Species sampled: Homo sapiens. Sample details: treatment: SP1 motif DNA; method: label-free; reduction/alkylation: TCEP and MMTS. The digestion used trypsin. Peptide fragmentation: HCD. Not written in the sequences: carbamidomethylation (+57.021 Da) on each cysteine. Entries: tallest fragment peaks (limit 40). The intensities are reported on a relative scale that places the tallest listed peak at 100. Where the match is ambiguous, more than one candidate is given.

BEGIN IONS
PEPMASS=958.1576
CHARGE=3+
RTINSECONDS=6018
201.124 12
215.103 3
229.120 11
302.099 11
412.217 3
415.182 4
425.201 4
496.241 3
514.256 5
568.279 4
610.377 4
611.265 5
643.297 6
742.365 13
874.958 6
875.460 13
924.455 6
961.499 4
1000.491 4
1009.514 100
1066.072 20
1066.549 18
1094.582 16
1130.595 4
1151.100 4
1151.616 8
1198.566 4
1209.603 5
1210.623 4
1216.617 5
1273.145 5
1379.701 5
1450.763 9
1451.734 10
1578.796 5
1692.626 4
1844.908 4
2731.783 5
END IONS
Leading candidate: EVVDEGLIPGDGLGAAGLDSSFYGHLKR - 90%
Matched intensity: 64% | Protein: General transcription factor 3C polypeptide 1 (GTF3C1, Q12789) | Protein positions: 1102-1129 | Protein's organism: Homo sapiens | Order not shown by the fragments: E1-V2, D4-E5, G6-L7, I8-G10, G12-L13, G14-A15, G17-L18, S20-Y23, G24-R28
Fragment ions: 610.377 y5, 1094.582 y9, 1209.603 y10, 1379.701 y12, 1450.763 y13, 1578.796 y15, 874.958 y17^2, 1151.100 y23^2, 1273.145 y25^2, 229.120 b2, 742.365 b7, 1009.514 b10, 1000.491 y20-H2O^2, 425.201 b4-H2O, 611.265 b6-H2O, 201.124 a2, 215.103 int. VD, 302.099 int. DEG, 415.182 int. DEGL